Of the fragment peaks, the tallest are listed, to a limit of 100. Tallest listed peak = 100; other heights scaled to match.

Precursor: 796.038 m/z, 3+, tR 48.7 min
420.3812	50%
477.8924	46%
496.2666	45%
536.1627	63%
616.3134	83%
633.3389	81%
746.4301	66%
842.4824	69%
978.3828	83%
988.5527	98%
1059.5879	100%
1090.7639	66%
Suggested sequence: DGPMNYNWEGYAELIQMVQK (highly likely, 90%)
Modifications: none
Chemical formula: C106H156N26O33S2
Calculated monoisotopic mass: 2385.0770 Da
Explained intensity: 68%
Backbone bonds with an ion: 5 of 19
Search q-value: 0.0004
Order taken from the database: D1-W8, E9-Y11, E13-L14, Q16-K20
Annotation: 616.3134 [y(5)-NH3], 633.3389 [y(5)], 746.4301 [y(6)], 842.4824 [y(7)-NH3], 978.3828 [b(8)], 988.5527 [y(8)], 1059.5879 [y(9)]

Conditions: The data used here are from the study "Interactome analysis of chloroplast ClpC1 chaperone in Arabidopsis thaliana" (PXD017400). The material is from Arabidopsis thaliana. The digest was prepared with trypsin. Tandem mass spectra were obtained on Q Exactive.